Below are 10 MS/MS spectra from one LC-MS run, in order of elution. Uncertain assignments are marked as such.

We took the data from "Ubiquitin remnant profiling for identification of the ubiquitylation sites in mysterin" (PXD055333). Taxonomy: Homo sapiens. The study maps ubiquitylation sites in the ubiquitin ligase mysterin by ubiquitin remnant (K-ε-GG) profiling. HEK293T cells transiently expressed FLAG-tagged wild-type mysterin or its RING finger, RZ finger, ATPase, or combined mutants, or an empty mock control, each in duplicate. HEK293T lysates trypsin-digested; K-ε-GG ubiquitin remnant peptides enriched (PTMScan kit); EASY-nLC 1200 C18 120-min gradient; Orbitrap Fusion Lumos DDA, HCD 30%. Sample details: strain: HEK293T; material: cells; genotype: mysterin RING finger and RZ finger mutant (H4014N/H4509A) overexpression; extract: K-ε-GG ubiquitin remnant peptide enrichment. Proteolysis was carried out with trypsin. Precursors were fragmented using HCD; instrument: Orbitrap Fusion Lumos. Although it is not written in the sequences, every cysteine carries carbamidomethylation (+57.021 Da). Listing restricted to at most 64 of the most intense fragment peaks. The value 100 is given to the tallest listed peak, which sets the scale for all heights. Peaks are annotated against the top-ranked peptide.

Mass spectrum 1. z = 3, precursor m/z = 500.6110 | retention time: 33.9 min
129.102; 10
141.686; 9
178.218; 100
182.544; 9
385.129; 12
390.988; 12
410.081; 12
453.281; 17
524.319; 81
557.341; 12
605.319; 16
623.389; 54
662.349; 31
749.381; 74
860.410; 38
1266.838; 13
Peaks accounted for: y4 at 605.319 | y5 at 662.349 | y6 at 749.381 | b5 at 453.281 | b6 at 524.319 | b7 at 623.389 | y1-H2O at 129.102 | y7-NH3 at 860.410
Top hit: KGPGLAVQSGDK[GG]TK 0.85
Molecular formula: C63H110N20O22 | Calculated monoisotopic mass: 1498.8104 Da | Precursor mass error: +0.5 ppm | Intensity explained: 64% | Bonds covered: 6 of 13

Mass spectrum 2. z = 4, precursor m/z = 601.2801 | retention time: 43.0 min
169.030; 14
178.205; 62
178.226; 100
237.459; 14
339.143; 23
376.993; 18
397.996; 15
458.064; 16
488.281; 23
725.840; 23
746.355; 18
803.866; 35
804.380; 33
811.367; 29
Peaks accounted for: y4 at 488.281 | y6 at 811.367 | y10++ at 725.840 | y12++ at 803.866 | b3 at 339.143
Top hit: SNHISQEGVMHK[GG]EYCVNQK 0.90
Molecular formula: C99H156N32O34S2 | Calculated monoisotopic mass: 2401.0903 Da | Precursor mass error: +0.4 ppm | Intensity explained: 31% | Bonds covered: 5 of 18

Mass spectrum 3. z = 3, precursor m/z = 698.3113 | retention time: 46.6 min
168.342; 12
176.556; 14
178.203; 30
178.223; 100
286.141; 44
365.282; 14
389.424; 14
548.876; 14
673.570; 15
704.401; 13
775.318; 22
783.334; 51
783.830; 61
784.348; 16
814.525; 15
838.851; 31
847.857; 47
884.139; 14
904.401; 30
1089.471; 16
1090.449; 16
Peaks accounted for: y12++ at 783.334 | y13++ at 847.857 | y14++ at 904.401 | b3 at 286.141 | y13-H2O++ at 838.851 | y12++ isotope at 783.830
Top hit: GDLLEGANAYHCEK[GG]CNK 0.75; else GDLLEGANAYHCEKCNK[GG] 0.15
Too few site-determining ions to place the modification firmly.

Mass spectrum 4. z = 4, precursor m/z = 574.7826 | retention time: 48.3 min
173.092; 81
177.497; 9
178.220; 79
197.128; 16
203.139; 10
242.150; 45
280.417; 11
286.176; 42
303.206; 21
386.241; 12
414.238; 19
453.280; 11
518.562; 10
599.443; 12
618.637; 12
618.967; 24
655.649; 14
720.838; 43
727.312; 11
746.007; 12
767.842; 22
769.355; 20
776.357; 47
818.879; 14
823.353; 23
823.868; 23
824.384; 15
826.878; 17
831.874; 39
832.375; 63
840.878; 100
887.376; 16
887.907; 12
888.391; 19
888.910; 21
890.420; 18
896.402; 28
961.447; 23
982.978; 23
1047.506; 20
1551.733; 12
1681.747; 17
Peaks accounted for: y2 at 203.139 | b2 at 173.092 | b3 at 286.176 | b4 at 414.238 | b15++ at 890.420 | b17++ at 982.978 | b17+++ at 655.649 | b18++ at 1047.506 | a4 at 386.241 | internal-PLK[GG] at 453.280
Top hit: TALQPLK[GG]HSDSKEDDGQEIA 0.50; else TALQPLKHSDSK[GG]EDDGQEIA 0.40
Too few site-determining ions to place the modification firmly.

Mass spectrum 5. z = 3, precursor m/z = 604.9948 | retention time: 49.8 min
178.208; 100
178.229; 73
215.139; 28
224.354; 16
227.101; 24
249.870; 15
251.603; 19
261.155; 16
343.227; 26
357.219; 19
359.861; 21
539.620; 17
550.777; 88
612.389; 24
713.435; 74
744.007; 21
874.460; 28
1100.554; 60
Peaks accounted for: y2 at 261.155 | y7 at 874.460 | y9 at 1100.554 | y9++ at 550.777 | b5 at 612.389 | b6 at 713.435 | b6++ at 357.219 | internal-LT at 215.139
Top hit: KGAK[GG]LTPEEEEILNK 0.50; else K[GG]GAKLTPEEEEILNK 0.40
Too few site-determining ions to place the modification firmly.

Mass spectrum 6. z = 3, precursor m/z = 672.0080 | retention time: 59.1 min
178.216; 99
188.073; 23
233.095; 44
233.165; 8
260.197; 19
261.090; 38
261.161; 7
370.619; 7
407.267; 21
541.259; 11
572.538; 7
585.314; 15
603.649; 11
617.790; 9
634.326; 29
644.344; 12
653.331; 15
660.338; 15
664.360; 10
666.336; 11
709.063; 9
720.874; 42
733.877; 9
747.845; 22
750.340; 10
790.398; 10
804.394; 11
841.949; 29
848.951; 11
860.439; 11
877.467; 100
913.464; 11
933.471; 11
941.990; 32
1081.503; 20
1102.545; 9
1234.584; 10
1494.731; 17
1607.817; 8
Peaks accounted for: y2 at 260.197 | y3 at 407.267 | y12++ at 720.874 | y13++ at 841.949 | y14++ at 877.467 | y14+++ at 585.314 | y15++ at 941.990 | b2 at 261.090 | b12++ at 747.845 | y15-NH3++ at 933.471 | a2 at 233.095 | p-NH3+++ at 666.336 | internal-IF-CO at 233.165 | internal-IF at 261.161
Top hit: MEAK[GG]NSYVRDDAIFIK 0.90
Molecular formula: C88H140N24O28S | Calculated monoisotopic mass: 2012.9990 Da | Precursor mass error: +1.6 ppm | Intensity explained: 50% | Bonds covered: 7 of 15

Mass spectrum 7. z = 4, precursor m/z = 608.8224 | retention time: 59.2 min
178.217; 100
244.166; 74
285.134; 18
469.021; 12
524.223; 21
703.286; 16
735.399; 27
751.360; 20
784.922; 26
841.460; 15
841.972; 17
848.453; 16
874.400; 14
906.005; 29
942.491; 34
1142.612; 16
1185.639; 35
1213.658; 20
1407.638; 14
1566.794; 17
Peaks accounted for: y2 at 244.166 | y10 at 1185.639 | y12++ at 735.399 | y13++ at 784.922 | y14++ at 841.460 | b5 at 524.223 | b8 at 751.360 | internal-FH at 285.134
Top hit: GHNTNVGAIVFHPK[GG]STVSLDPK 0.90
Molecular formula: C107H170N32O33 | Calculated monoisotopic mass: 2431.2608 Da | Precursor mass error: -0.1 ppm | Intensity explained: 44% | Bonds covered: 6 of 21

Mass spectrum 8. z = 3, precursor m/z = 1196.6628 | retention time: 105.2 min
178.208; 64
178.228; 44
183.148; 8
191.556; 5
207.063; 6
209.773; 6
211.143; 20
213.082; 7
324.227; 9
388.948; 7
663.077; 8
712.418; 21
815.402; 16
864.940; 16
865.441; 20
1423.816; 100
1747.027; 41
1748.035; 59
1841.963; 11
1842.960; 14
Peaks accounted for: y14 at 1423.816 | y14++ at 712.418 | y17 at 1747.027 | b14++ at 815.402 | b15++ at 864.940 | b16 at 1841.963 | internal-IP at 211.143 | b15++ isotope at 865.441 | y17 isotope at 1748.035 | b16 isotope at 1842.960
Top hit: TMVSQQEK[GG]GIEGVQVIPLIPGAGEIIIADNIIK 0.60

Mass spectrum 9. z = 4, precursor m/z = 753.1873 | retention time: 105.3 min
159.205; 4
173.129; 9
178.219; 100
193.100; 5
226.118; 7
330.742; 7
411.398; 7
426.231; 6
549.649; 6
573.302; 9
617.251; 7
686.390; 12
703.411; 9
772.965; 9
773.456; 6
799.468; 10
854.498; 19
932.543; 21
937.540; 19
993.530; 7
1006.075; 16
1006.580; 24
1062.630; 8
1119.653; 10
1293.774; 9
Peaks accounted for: y13++ at 772.965 | y14++ at 854.498 | y16++ at 932.543 | y17++ at 1006.075 | b4 at 426.231 | a2 at 173.129 | internal-PQSLF at 573.302 | internal-PQSLFI at 686.390 | y17++ isotope at 1006.580
Top hit: VTPQSLFILFGVYGDVQRVKILFNKK 0.60

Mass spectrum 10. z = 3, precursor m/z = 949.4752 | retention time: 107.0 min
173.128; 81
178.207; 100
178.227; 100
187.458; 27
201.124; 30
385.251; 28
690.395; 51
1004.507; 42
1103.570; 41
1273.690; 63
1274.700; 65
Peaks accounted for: y5 at 690.395 | y8 at 1004.507 | y9 at 1103.570 | y11 at 1273.690 | b2 at 201.124 | a2 at 173.128 | y11 isotope at 1274.700
Top hit: SIEWDLEDLEETIGIVEANPGK[GG]FK 0.50; else SIEWDLEDLEETIGIVEANPGKFK[GG] 0.10
Too few site-determining ions to place the modification firmly.